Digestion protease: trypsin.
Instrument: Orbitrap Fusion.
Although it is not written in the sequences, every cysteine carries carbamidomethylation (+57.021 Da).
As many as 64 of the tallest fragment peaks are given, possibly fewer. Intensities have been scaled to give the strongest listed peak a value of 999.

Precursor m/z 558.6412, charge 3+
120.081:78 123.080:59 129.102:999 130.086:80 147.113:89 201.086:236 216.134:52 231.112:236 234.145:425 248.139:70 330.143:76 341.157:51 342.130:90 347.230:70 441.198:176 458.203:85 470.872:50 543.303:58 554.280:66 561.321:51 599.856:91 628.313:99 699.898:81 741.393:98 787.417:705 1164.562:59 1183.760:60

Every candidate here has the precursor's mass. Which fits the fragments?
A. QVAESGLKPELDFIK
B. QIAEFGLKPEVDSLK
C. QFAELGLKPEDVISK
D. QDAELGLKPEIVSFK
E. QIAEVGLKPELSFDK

Answer: C (QFAELGLKPEDVISK).

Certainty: almost certain, 99%
Marked peaks: y1-18 129.102, y7 787.417, y2 234.145, int AE 201.086, int PEDV 441.198, b6-18 628.313, b7-18 741.393, y11^2+ 599.856, int PED 342.130, y1 147.113, b4-18 458.203, y13^2+ 699.898, y1-17 130.086, Imm-F 120.081, b3-17 330.143, a2 248.139, y3 347.230, int PEDVI 554.280, y10^2+ 543.303, y2-18 216.134, y5 561.321